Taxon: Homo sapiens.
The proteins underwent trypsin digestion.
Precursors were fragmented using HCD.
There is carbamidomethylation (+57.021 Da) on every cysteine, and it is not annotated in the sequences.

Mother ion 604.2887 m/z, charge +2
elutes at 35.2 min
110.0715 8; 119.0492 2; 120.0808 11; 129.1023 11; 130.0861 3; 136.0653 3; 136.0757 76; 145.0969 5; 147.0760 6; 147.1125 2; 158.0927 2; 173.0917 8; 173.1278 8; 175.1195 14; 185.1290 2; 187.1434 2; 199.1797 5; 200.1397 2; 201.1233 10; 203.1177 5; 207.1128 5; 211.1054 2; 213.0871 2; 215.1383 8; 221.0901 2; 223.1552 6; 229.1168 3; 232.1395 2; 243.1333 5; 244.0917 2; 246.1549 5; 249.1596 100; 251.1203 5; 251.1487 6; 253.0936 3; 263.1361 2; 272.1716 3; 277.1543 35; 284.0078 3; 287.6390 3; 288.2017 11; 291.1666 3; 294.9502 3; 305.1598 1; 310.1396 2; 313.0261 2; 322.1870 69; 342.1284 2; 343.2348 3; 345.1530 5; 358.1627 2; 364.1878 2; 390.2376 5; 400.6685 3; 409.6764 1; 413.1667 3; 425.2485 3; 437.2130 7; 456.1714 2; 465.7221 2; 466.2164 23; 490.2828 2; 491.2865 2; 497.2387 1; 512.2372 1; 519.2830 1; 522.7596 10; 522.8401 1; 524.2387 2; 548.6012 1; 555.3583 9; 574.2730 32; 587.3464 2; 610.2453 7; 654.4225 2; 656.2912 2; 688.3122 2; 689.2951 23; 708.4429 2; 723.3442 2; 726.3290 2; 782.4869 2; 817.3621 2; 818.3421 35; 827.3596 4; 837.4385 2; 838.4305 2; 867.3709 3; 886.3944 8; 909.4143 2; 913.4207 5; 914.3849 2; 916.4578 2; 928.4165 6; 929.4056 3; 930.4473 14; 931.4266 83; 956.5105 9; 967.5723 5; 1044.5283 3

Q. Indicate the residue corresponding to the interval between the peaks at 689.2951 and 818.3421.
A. The residue mass of glutamate (E) is 129.0426, which matches the gap of 129.0470.

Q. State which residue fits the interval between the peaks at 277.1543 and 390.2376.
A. The step is 113.0833; leucine or isoleucine (L/I) has residue mass 113.0841 and matches it.

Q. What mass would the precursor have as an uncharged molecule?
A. 1206.563 Da, where the mass equals 2 times (m/z − 1.00728).

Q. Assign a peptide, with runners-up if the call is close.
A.
1. YILEN[Deamidated]HDFR, high, 99%

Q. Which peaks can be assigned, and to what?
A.
  110.0715 imm(H)
  120.0808 imm(F)
  136.0757 imm(Y)
  158.0927 y1-NH3
  175.1195 y1
  215.1383 LE-CO internal
  243.1333 LE internal
  249.1596 a2
  253.0936 N[Deamidated]H internal
  277.1543 b2
  287.6390 y4++
  305.1598 y2-NH3
  322.1870 y2
  345.1530 y5++
  358.1627 LEN[Deamidated] internal
  390.2376 b3
  400.6685 y6-H2O++
  409.6764 y6++
  437.2130 y3
  466.2164 y7++
  491.2865 a4
  519.2830 b4
  522.7596 y8++
  574.2730 y4
  689.2951 y5
  818.3421 y6
  886.3944 b7
  913.4207 y7-H2O
  931.4266 y7

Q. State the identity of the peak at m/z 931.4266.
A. The peak at m/z 931.4266 is the ion y7, which here means the last 7 residues (LENHDFR), charge 1+.

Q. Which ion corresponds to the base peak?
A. Identity of m/z 249.1596: a2 - the first 2 residues (YI), charge 1+, minus CO.